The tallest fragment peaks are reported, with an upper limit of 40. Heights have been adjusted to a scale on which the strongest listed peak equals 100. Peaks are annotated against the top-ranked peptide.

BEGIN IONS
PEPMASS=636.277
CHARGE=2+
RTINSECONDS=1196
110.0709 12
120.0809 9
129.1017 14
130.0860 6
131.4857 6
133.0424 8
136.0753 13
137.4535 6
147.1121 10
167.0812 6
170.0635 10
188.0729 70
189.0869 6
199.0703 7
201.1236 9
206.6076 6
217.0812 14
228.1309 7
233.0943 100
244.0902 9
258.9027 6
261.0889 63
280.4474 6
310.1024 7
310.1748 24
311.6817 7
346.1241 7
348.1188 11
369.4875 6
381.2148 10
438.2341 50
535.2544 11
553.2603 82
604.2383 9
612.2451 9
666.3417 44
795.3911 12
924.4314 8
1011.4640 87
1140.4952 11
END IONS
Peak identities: 129.1017: y1-H2O | 130.0860: y1-NH3 | 136.0753: Y immonium | 147.1121: y1 | 189.0869: int. ES-CO | 199.0703: int. ES-H2O | 217.0812: int. ES | 233.0943: a2 | 244.0902: int. N(+0.98)GA | 261.0889: b2 | 310.1748: y2 | 346.1241: int. ESE | 348.1188: b3 | 381.2148: y3 | 438.2341: y4 | 553.2603: y5 | 666.3417: y6 | 795.3911: y7 | 924.4314: y8 | 1011.4640: y9 | 1140.4952: y10
Match: MESEELN(+0.98)GAYK
Confidence in the match: 99%
Other candidates: n/a
Molecular formula: C53H82N12O22S
Theoretical neutral mass: 1270.5387 Da
Explained intensity: 74%
Cleavages seen: 10 of 10
Source protein: Osteopontin (SPP1, P10451)
Protein positions: 193-203
Organism: Homo sapiens

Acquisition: Sample from Homo sapiens. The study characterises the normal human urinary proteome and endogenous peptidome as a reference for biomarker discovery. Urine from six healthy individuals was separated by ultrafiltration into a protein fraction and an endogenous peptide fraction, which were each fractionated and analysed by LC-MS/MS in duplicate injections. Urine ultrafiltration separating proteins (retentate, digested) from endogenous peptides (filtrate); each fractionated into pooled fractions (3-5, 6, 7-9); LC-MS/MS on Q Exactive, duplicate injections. Recorded for this sample: material: urine; clinical group: healthy; extract: protein fraction (ultrafiltration retentate, digested); fraction: fraction 3-5; method: LC-MS/MS, Q Exactive. Fragmented using HCD.